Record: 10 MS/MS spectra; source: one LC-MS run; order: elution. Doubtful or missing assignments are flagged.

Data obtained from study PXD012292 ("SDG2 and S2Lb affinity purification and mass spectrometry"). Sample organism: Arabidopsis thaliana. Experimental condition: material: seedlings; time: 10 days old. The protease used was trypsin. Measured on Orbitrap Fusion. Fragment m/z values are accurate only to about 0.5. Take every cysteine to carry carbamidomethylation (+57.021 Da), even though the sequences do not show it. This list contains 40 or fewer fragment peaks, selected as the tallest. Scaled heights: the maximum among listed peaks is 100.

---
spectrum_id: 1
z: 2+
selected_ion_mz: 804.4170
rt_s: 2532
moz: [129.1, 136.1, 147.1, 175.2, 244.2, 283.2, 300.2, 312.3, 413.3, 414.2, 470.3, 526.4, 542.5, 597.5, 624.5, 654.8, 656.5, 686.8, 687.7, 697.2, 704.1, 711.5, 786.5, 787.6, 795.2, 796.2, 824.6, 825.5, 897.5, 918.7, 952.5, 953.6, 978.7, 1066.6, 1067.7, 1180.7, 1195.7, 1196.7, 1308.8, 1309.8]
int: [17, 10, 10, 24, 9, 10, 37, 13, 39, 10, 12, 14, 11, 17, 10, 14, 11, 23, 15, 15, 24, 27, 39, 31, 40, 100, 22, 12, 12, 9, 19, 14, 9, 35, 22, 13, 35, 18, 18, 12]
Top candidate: NGQLENQLNALTHR (99%)
Elemental formula: C66H110N24O23; Bonds covered: 10 of 13; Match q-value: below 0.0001
Peak labels: y1+ (175.2); b3-NH3+ (283.2); b3+ (300.2); y2+ (312.3); b4+ or y3+ (413.3); y4+ (526.4); b5+ (542.5); y5+ (597.5); b6+ (656.5); y6+ (711.5); parent-H2O++ (795.2); y7+ (824.6); y7+ isotope (825.5); b8+ (897.5); y8+ (952.5); y8+ isotope (953.6); y9+ (1066.6); y9+ isotope (1067.7); y10+ (1195.7); y10+ isotope (1196.7); y11+ (1308.8); y11+ isotope (1309.8)

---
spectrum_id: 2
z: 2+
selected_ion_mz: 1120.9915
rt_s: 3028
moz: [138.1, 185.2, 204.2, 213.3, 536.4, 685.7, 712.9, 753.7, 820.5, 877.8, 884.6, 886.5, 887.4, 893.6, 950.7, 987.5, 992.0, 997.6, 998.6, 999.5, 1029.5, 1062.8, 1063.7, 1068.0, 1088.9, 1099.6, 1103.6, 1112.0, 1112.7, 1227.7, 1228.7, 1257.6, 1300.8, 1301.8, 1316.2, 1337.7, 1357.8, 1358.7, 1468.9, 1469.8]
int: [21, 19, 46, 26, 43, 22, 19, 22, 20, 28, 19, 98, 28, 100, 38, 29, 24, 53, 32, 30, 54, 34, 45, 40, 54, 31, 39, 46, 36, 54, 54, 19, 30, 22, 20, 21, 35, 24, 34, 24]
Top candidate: IVENPSDEGPESTPGSYCFR (90%)
Elemental formula: C95H141N25O36S; Bonds covered: 7 of 19; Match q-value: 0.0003
Peak labels: a2+ (185.2); b2+ (213.3); b5-NH3+ (536.4); b8+ (884.6); y7+ (886.5); y7+ isotope (887.4); y16++ (893.6); y17++ (950.7); y8+ (987.5); parent-H2O++ (1112.0); y11+ (1300.8); y11+ isotope (1301.8); b13-H2O+ (1337.7); y12+ (1357.8); y12+ isotope (1358.7)

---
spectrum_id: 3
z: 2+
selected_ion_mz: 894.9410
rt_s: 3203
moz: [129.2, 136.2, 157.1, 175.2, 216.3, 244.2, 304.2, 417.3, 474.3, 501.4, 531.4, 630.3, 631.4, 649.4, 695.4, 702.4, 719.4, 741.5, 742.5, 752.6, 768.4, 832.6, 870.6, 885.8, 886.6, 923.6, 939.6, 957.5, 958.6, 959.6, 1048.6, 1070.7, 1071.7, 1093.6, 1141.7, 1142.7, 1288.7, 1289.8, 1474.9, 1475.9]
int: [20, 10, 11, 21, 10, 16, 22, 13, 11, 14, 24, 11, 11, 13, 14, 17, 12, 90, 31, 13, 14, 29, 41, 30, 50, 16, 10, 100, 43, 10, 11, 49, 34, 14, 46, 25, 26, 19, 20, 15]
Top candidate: GVENTM(+15.99)ALSEPINIER (99%)
Elemental formula: C74H125N21O28S; Bonds covered: 13 of 15; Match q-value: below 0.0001
Peak labels: a2+ (129.2); b2+ (157.1); y1+ (175.2); y2+ (304.2); y3+ (417.3); b5+ (501.4); y4+ (531.4); b6-H2O+ (630.3); y12++ (695.4); b7-NH3+ (702.4); b7+ (719.4); y6+ (741.5); y6+ isotope (742.5); y13++ (752.6); b8+ (832.6); y7+ (870.6); parent-H2O++ (885.8); y8-H2O+ (939.6); y8+ (957.5); y8+ isotope (958.6); b10+ (1048.6); y9+ (1070.7); y9+ isotope (1071.7); y10+ (1141.7); y10+ isotope (1142.7); y11+ (1288.7); y11+ isotope (1289.8)

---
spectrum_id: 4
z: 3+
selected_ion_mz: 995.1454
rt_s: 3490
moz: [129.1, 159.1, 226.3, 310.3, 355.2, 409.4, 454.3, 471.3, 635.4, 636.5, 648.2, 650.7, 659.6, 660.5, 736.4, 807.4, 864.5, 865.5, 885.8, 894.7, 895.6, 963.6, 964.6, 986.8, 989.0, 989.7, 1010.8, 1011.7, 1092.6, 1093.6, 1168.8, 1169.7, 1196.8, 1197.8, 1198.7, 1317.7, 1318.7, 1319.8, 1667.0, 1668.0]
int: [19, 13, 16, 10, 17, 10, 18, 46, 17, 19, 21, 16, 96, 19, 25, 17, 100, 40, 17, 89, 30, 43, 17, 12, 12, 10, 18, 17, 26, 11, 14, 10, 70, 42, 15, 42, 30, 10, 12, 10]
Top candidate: KVPIVVSETGWPSNGDPQEVGATCDNAR (90%)
Elemental formula: C126H199N37O45S; Bonds covered: 10 of 27; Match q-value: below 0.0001
Peak labels: Imm-W (159.1); y5+ (635.4); b6+ (636.5); y12++ (659.6); y6+ (736.4); y7+ (807.4); y8+ (864.5); y8+ isotope (865.5); y17++ (894.7); y9+ (963.6); y9+ isotope (964.6); b10+ (1010.8); y10+ (1092.6); y10+ isotope (1093.6); a11+ (1168.8); b11+ (1196.8); b11+ isotope (1197.8); y12+ (1317.7); y12+ isotope (1318.7); b16+ (1667.0); b16+ isotope (1668.0)

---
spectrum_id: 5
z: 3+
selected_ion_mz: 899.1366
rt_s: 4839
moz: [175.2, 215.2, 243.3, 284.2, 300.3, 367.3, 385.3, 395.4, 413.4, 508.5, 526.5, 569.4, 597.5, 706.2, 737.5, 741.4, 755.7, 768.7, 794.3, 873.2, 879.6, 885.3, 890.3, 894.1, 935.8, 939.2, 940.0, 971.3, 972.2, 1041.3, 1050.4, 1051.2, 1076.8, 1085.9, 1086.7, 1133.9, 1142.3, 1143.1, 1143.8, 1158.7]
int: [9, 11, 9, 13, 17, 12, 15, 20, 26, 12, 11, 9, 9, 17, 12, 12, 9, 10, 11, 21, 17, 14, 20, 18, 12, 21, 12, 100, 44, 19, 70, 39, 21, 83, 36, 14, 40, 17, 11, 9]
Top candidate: ELGLLAGTPVGTSLIDAHAGGVGVM(+15.99)ESK (90%)
Elemental formula: C116H195N31O40S; Bonds covered: 10 of 27; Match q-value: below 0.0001
Peak labels: a2+ (215.2); b2+ (243.3); b3+ (300.3); a4+ (385.3); b4-H2O+ (395.4); b4+ (413.4); b5-H2O+ (508.5); b5+ (526.5); a6+ (569.4); b6+ (597.5); b8-H2O+ (737.5); b8+ (755.7); y16++ (794.3); y18++ (873.2); y9+ (879.6); y20++ (971.3); y22-H2O++ (1041.3); y22++ (1050.4); y23-H2O++ (1076.8); y23++ (1085.9); y24++ (1142.3); y12+ (1158.7)

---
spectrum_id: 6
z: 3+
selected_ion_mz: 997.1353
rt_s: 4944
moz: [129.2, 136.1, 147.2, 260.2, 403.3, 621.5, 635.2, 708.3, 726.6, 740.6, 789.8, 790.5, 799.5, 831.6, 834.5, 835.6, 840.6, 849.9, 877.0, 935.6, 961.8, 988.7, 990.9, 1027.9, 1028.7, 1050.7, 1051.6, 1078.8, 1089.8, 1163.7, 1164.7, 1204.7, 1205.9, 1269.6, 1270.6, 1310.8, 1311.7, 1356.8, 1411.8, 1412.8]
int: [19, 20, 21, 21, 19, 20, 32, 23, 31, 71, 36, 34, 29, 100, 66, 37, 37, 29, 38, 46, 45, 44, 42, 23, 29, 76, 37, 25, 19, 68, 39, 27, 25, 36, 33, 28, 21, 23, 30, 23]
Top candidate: MM(+15.99)YYADHHGFPIVTFIDTPGAYADLK (70%); else M(+15.99)MYYADHHGFPIVTFIDTPGAYADLK (20%)
Too few site-determining ions to place the modification firmly.
Peak labels for the first candidate: y1-H2O+ (129.2); Imm-Y (136.1); y1+ (147.2); y2+ (260.2); b12++ (740.6); b13++ (789.8); b14-H2O++ (831.6); y8+ (834.5); y8+ isotope (835.6); b14++ (840.6); y9+ (935.6); b16-H2O++ (961.8); b17++ (1027.9); y10+ (1050.7); y10+ isotope (1051.6); b18++ (1078.8); y11+ (1163.7); y11+ isotope (1164.7); b10+ (1269.6); b10+ isotope (1270.6); y12+ (1310.8); y12+ isotope (1311.7); y13+ (1411.8); y13+ isotope (1412.8)

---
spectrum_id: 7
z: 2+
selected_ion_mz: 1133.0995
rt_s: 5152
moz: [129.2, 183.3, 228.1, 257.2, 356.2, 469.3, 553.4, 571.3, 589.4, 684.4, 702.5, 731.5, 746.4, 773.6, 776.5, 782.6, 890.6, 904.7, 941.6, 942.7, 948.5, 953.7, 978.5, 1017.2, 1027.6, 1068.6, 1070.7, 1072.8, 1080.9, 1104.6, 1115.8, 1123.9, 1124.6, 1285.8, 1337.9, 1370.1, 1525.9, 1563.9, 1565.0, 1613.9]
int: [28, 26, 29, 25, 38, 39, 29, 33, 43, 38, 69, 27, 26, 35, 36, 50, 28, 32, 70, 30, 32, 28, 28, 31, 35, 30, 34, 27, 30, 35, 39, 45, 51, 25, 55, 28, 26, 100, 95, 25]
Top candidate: VQQILASTSYNGTTVIWDLR (90%)
Elemental formula: C101H161N27O32; Bonds covered: 7 of 19; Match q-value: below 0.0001
Peak labels: b2+ (228.1); b3+ (356.2); b4+ (469.3); y4-H2O+ (571.3); y4+ (589.4); y5+ (702.5); parent-H2O++ (1124.6); y11+ (1337.9); y13+ (1525.9); b15+ (1563.9); b15+ isotope (1565.0)

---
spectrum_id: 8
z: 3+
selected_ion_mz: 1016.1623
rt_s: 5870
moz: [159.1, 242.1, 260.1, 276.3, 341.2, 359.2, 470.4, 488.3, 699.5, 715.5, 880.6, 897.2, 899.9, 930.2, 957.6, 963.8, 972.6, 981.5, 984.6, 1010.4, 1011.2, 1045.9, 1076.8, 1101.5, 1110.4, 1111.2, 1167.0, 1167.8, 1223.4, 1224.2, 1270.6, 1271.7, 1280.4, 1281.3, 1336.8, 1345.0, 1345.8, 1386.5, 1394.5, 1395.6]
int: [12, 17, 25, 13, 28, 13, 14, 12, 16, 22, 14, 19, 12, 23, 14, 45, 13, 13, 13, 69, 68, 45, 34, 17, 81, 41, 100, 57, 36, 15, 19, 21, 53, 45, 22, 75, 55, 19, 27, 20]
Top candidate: SATVENLIEAGYHSWSNLLLRGEDDEK (99%)
Elemental formula: C132H204N36O47; Bonds covered: 11 of 26; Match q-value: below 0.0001
Peak labels: b3-H2O+ (242.1); b3+ (260.1); y2+ (276.3); b4-H2O+ (341.2); b4+ (359.2); b5-H2O+ or b9-H2O++ (470.4); b5+ (488.3); b7+ (715.5); y23+++ (897.2); y15++ (899.9); y24+++ or b17++ (930.2); b9+ (957.6); y25+++ (963.8); y16-H2O++ (972.6); y16++ (981.5); y18++ (1045.9); y19-NH3++ or y19-H2O++ (1101.5); y19++ (1110.4); y20++ (1167.0); y21++ (1223.4); y22++ (1280.4); y23++ (1345.0); b25++ (1386.5); y24++ (1394.5)

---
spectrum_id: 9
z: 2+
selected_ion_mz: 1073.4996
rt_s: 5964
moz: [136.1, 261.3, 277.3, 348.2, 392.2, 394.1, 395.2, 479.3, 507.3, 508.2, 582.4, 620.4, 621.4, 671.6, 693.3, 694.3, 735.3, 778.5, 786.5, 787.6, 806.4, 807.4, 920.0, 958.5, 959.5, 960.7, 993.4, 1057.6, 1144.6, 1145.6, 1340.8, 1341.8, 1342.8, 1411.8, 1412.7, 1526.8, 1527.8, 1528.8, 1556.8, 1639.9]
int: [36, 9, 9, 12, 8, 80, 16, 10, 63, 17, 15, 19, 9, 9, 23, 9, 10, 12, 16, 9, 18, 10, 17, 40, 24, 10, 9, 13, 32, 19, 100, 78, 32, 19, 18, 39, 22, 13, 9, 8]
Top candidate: DDYLIDAPVSVGDGFSFSGGK (99%)
Elemental formula: C96H140N22O34; Bonds covered: 12 of 20; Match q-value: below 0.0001
Peak labels: Imm-Y (136.1); y3+ (261.3); y4+ (348.2); b3+ (394.1); b3+ isotope (395.2); a4+ (479.3); b4+ (507.3); b4+ isotope (508.2); y6+ (582.4); b5+ (620.4); b5+ isotope (621.4); b6+ (735.3); a7+ (778.5); y8+ (786.5); y8+ isotope (787.6); b7+ (806.4); b7+ isotope (807.4); y10+ (958.5); y10+ isotope (959.5); y11+ (1057.6); y12+ (1144.6); y12+ isotope (1145.6); y14+ (1340.8); y14+ isotope (1341.8); y15+ (1411.8); y15+ isotope (1412.7); y16+ (1526.8); y16+ isotope (1527.8); y17+ (1639.9)

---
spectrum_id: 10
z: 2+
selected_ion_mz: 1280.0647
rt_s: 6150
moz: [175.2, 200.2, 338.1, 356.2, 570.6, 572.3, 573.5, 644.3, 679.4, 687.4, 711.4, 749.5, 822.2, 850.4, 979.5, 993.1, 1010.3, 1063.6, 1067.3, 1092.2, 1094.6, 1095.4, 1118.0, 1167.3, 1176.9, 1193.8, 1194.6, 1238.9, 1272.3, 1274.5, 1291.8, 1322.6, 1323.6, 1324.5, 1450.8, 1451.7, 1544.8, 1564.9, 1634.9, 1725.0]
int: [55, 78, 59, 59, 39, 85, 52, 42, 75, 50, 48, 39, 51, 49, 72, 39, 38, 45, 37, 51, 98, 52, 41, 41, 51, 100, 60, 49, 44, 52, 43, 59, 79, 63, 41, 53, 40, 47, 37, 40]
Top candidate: NLQADFFCLQEVDEYDSFYR (99%)
Elemental formula: C115H159N27O38S; Bonds covered: 11 of 19; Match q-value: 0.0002
Peak labels: y1+ (175.2); a2+ (200.2); y2+ (338.1); b3+ (356.2); y4+ (572.3); y5+ (687.4); y6+ (850.4); y7+ (979.5); y16++ (1067.3); y8+ (1094.6); y8+ isotope (1095.4); y10+ (1322.6); y11+ (1450.8)